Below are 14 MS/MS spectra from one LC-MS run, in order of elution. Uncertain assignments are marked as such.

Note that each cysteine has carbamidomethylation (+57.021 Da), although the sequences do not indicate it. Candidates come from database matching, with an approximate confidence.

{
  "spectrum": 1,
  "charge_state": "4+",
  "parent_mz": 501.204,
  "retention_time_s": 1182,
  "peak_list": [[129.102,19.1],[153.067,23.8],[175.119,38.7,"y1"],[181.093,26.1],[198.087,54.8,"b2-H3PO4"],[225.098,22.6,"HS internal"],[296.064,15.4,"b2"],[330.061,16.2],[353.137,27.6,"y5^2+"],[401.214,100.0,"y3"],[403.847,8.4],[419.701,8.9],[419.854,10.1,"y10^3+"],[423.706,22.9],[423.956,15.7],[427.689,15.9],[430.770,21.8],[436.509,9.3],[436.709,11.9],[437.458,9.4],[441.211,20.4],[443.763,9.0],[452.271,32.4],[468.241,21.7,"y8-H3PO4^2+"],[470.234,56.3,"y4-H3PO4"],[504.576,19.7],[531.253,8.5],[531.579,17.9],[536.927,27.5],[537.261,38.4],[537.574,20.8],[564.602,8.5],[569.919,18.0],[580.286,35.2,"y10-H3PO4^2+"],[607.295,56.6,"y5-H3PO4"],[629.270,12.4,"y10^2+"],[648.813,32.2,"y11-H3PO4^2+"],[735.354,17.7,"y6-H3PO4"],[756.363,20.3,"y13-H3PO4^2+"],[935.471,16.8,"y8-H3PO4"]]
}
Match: NT(ph)PSQHSHSIQHS(ph)PER
Estimated probability: 0.98
Next best: none
Explained intensity: 56%; Stretches of unproven order: N1-T2, P3-H6, S7-Q11, H12-S13, P14-E15

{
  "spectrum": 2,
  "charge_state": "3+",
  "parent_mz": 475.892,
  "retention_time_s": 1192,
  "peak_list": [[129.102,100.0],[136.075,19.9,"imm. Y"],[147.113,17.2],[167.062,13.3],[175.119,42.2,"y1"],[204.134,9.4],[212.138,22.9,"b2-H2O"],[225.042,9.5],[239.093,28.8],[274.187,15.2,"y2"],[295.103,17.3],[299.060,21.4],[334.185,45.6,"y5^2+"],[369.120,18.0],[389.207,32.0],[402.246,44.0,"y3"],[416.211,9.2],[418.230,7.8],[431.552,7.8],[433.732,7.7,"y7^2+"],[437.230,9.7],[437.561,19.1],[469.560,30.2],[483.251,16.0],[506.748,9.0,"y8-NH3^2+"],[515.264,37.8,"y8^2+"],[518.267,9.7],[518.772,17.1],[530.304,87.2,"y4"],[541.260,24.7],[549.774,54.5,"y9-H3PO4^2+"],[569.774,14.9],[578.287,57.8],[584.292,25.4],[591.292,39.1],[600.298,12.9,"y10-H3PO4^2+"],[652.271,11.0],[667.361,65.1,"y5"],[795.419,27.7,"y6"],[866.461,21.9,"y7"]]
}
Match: KTS(ph)YAQHQQVR
Estimated probability: 0.85
Next best: KT(ph)SYAQHQQVR (confidence 0.15)
The site of the modification is ambiguous.
Explained intensity: 48%; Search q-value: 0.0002; Stretches of unproven order: K1-S3

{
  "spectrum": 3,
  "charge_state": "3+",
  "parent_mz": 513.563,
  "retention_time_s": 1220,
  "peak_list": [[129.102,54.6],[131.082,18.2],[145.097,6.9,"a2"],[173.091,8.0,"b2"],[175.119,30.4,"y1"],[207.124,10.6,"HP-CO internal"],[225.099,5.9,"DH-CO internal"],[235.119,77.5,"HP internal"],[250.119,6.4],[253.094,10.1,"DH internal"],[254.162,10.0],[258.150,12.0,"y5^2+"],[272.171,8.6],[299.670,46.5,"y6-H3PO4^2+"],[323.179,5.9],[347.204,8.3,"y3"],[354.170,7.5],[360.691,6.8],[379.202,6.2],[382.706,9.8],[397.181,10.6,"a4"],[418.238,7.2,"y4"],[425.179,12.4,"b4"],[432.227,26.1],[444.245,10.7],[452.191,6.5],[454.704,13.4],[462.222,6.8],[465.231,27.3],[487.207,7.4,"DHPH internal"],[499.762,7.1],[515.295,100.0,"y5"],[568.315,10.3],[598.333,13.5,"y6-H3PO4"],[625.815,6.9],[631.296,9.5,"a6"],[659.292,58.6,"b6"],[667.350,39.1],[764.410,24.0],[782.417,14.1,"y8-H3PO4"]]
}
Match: ATDHPHPST(ph)PATAR
Estimated probability: 0.90
Next best: ATDHPHPS(ph)TPATAR (confidence 0.05)
The site of the modification is ambiguous.
Explained intensity: 59%; Stretches of unproven order: A1-T2, D3-H4, P5-H6, P7-T9, T12-A13

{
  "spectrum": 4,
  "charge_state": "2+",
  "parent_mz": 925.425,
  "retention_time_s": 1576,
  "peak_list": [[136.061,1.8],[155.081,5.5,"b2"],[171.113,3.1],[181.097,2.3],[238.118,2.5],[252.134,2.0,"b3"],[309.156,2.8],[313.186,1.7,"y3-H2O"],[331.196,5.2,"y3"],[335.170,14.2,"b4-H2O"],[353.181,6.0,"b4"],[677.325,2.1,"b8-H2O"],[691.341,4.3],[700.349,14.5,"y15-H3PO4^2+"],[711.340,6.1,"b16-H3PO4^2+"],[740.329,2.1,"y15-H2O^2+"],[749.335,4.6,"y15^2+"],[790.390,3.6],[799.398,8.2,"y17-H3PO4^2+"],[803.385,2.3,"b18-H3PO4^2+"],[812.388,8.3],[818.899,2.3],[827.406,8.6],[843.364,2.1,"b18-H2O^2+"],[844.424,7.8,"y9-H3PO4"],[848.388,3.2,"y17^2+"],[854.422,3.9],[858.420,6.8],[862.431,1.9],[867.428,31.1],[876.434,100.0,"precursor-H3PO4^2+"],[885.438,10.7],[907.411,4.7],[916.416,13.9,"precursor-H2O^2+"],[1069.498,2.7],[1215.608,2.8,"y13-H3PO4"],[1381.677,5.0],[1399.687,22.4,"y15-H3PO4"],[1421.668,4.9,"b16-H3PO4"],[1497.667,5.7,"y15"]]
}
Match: PGPTPSGTNVGSSGRS(ph)PSK
Estimated probability: 0.60
Next best: PGPTPSGT(ph)NVGSSGRSPSK (confidence 0.10); PGPTPSGTNVGSS(ph)GRSPSK (confidence 0.05); PGPTPSGTNVGS(ph)SGRSPSK (confidence 0.05); none of these (confidence 0.20)
The site of the modification is ambiguous.

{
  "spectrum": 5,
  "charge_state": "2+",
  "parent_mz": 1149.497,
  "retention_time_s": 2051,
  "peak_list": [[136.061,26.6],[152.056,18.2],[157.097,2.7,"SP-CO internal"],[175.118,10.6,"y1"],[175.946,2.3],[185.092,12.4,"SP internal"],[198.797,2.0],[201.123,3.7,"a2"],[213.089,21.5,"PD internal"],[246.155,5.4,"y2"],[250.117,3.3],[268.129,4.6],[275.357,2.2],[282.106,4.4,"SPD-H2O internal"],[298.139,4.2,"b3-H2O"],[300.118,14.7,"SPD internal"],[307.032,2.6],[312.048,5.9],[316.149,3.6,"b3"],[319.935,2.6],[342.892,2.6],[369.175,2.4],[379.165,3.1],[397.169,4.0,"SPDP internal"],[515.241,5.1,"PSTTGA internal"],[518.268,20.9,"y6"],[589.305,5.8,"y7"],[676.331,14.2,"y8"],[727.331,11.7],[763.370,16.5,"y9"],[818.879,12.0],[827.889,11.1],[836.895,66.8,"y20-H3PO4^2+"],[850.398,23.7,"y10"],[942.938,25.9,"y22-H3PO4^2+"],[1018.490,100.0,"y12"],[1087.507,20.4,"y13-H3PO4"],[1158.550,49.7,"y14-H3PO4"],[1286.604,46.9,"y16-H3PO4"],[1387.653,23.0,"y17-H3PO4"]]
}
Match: EVSPDPSTTGAAS(ph)PASSSAGGSAAR
Estimated probability: 0.99
Next best: none
Explained intensity: 82%; Stretches of unproven order: E1-S3, P4-S13, P14-A15, G20-A23

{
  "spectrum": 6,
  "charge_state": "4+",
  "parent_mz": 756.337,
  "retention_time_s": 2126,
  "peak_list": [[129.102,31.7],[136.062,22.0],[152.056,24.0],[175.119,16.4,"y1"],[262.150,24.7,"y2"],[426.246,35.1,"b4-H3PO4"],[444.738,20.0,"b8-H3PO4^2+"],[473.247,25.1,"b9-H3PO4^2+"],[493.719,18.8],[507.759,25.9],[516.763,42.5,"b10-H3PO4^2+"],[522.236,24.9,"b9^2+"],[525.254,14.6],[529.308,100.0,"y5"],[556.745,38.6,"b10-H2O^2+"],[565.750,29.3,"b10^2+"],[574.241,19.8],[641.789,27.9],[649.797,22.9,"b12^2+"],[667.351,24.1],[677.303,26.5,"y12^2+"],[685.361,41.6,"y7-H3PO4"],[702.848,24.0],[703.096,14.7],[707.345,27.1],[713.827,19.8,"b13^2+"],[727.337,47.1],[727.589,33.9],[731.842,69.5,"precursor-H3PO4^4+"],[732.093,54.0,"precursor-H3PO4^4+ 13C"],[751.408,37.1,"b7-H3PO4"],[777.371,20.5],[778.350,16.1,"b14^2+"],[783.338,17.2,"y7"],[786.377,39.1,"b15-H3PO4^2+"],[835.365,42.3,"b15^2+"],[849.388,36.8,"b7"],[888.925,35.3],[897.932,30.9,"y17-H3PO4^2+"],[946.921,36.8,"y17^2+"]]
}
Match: RSS(ph)LPLDHGSPAQENPESEKSS(ph)PAVSR
Estimated probability: 0.50
Next best: RS(ph)SLPLDHGSPAQENPESEKSS(ph)PAVSR (confidence 0.30); RSS(ph)LPLDHGSPAQENPESEKS(ph)SPAVSR (confidence 0.15); RS(ph)SLPLDHGSPAQENPESEKS(ph)SPAVSR (confidence 0.10)
The site of the modification is ambiguous.

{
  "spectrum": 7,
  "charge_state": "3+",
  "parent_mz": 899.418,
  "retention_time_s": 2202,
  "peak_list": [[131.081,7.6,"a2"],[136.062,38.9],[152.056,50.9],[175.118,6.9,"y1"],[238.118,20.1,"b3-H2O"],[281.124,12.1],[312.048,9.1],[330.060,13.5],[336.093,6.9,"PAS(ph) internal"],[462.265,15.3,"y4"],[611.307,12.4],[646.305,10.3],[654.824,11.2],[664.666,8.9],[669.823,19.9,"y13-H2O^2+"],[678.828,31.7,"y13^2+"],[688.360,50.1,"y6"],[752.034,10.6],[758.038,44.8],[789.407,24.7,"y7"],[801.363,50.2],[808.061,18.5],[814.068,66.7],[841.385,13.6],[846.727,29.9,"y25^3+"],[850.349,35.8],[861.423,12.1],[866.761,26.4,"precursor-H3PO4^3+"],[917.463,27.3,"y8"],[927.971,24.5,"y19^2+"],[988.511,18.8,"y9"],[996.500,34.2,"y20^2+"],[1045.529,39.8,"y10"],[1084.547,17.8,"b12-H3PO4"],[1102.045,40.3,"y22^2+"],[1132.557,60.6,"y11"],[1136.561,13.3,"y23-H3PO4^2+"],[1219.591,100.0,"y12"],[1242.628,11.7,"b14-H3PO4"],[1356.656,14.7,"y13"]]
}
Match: SAPAS(ph)PNHAGVLSAHSSGAQTPESLSR
Estimated probability: 0.85
Next best: S(ph)APASPNHAGVLSAHSSGAQTPESLSR (confidence 0.10)
The site of the modification is ambiguous.
Explained intensity: 61%; Stretches of unproven order: S1-A2, P3-S5, P6-N7, A9-A14, P22-E23, S24-S26

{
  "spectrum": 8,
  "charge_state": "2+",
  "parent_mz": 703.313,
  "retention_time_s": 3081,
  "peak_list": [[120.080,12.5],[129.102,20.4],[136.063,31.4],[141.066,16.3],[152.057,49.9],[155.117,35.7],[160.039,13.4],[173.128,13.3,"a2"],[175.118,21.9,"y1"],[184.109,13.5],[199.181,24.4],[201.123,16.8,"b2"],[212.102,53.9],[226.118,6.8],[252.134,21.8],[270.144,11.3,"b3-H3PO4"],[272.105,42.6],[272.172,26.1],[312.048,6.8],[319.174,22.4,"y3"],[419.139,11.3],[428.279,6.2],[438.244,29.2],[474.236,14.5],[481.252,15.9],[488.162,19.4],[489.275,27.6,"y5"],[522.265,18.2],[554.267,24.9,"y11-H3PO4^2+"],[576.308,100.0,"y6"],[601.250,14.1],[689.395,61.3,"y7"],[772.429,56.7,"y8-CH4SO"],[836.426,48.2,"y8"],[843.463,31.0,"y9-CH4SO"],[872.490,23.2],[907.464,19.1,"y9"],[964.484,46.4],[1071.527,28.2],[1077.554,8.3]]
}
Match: LSS(ph)MAM(ox)ISGLSGR
Estimated probability: 0.98
Next best: none
Explained intensity: 43%; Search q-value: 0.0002; Stretches of unproven order: L1-S2, S3-M4, G9-L10, S11-G12

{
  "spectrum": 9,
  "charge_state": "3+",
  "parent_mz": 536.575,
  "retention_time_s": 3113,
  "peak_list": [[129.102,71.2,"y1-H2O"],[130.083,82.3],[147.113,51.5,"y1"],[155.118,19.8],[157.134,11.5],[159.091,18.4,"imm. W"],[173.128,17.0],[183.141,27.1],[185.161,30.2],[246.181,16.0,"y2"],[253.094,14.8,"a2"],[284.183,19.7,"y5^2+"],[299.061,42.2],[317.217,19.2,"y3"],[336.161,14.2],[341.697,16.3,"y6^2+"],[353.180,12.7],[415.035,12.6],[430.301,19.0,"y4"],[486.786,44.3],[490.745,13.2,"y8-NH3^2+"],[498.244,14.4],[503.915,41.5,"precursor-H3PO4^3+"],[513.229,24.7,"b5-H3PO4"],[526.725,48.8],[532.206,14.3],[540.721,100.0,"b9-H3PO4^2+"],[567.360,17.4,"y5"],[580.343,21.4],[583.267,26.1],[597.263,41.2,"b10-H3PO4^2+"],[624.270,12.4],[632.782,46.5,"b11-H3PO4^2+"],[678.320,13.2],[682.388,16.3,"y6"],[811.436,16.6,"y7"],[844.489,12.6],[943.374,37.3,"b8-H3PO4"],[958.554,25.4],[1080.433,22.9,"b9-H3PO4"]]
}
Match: S(ph)LTNDWEDHLAVK
Estimated probability: 0.90
Next best: SLT(ph)NDWEDHLAVK (confidence 0.10)
The site of the modification is ambiguous.
Explained intensity: 55%; Stretches of unproven order: S1-W6

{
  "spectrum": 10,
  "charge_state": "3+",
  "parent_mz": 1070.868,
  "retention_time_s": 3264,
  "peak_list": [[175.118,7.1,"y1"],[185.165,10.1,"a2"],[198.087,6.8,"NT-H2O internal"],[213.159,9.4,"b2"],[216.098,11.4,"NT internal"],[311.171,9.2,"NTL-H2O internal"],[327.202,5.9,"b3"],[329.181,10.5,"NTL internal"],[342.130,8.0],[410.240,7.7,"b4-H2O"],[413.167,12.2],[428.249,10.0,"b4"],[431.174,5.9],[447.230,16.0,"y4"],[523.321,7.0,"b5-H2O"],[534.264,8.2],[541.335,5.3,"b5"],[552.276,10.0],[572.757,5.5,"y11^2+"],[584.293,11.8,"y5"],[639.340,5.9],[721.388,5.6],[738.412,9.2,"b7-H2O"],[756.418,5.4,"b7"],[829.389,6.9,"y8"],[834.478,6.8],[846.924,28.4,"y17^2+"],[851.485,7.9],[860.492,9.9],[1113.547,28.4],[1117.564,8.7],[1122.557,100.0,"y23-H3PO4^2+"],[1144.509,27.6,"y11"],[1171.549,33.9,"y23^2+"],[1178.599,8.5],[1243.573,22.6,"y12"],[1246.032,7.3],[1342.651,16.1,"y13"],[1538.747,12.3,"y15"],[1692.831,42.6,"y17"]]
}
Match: LVNTLNTIPSLGQS(ph)PGPVVVSNNSSAHGSQR
Estimated probability: 0.80
Next best: LVNTLNTIPS(ph)LGQSPGPVVVSNNSSAHGSQR (confidence 0.20)
The site of the modification is ambiguous.

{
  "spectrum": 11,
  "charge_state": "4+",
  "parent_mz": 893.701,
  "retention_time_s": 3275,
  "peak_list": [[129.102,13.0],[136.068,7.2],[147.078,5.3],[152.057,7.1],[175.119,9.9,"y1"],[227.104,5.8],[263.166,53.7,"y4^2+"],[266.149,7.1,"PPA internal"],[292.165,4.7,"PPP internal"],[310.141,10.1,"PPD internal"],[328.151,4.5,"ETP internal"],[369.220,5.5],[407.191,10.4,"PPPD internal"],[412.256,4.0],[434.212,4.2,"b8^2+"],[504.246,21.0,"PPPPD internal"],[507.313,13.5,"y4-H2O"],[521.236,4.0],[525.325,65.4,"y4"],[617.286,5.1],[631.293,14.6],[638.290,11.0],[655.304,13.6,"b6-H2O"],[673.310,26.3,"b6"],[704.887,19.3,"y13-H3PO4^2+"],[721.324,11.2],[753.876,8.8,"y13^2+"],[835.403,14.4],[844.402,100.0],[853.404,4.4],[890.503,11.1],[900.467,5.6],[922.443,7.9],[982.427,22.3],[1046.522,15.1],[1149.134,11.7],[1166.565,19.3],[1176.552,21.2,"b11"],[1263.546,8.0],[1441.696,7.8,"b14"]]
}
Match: KQDAETPPPPDPPAPETLLAPPPLPST(ph)PDPPRR
Estimated probability: 0.40
Next best: KQDAETPPPPDPPAPETLLAPPPLPS(ph)TPDPPRR (confidence 0.20); none of these (confidence 0.40)
The site of the modification is ambiguous.

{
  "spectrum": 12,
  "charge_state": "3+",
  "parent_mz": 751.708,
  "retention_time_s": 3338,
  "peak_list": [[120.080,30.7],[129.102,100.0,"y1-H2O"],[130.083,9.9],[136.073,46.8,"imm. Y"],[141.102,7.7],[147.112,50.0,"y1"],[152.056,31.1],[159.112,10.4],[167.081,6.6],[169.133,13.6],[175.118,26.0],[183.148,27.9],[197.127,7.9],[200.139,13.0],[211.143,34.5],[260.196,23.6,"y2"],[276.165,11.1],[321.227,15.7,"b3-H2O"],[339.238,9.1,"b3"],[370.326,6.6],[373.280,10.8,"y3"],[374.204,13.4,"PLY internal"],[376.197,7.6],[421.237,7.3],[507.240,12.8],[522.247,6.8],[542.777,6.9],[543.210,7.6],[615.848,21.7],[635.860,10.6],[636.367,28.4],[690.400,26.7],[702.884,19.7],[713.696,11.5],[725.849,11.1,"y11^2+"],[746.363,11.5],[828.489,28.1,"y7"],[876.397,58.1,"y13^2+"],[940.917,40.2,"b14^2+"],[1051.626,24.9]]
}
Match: KPLYWDLY(ph)EHAQQQLLK
Estimated probability: 0.90
Next best: none
Explained intensity: 48%; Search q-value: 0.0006; Stretches of unproven order: K1-L3, W5-D6, L7-H10, A11-Q14

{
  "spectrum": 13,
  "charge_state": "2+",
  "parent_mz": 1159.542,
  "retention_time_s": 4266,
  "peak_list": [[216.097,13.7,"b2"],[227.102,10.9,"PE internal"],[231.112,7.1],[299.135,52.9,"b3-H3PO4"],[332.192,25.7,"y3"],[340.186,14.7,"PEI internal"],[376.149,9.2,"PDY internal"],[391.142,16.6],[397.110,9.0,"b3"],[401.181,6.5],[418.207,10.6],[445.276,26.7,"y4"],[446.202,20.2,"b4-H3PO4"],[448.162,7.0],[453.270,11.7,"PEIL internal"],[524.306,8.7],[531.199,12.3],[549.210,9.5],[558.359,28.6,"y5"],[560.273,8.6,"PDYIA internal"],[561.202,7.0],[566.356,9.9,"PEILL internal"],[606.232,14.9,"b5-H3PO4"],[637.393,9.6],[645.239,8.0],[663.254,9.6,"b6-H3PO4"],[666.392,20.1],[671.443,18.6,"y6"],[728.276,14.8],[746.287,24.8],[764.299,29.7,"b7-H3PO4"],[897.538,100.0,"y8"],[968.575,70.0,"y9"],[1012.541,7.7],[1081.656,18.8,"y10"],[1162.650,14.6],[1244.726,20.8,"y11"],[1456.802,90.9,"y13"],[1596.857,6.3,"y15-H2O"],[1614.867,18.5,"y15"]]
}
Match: TNT(ph)FCGTPDYIAPEILLGQK
Estimated probability: 0.95
Next best: none
Explained intensity: 78%; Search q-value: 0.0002; Stretches of unproven order: T1-N2, F4-C5, G6-T7, P8-D9, P13-E14, G18-K20

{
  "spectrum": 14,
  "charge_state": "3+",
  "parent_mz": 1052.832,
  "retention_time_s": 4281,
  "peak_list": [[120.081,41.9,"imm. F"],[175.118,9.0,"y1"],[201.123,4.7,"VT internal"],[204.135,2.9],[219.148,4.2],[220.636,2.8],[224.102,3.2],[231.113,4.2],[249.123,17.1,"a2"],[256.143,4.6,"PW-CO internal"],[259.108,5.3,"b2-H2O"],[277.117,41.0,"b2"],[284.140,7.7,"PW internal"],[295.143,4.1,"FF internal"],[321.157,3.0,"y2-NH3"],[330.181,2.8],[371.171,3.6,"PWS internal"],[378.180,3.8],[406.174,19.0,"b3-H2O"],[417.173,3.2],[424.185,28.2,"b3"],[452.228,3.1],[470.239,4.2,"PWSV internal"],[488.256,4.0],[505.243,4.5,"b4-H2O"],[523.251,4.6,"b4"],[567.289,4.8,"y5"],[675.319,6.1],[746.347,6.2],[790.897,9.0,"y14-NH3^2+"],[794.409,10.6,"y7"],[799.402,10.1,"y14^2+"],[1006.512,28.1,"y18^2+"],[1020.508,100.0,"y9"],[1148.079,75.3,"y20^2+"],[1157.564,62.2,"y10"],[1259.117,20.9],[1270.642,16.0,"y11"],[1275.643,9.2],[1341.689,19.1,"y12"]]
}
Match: EFFVTS(ph)APWSVIDQQAIHPELNGATYR
Estimated probability: 0.65
Next best: EFFVT(ph)SAPWSVIDQQAIHPELNGATYR (confidence 0.30)
The site of the modification is ambiguous.

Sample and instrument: The sample was prepared from Homo sapiens. Urea lysis, trypsin digestion, Oasis HLB desalting, TiO2 phosphopeptide enrichment; LC-MS/MS on Dionex UltiMate 3000 with Q Exactive Plus, 60 min gradient, data-dependent HCD acquisition. Sample conditions: material: cancer cell line. The proteins had been digested by trypsin. The mass spectrometer used for acquisition was Q Exactive Plus.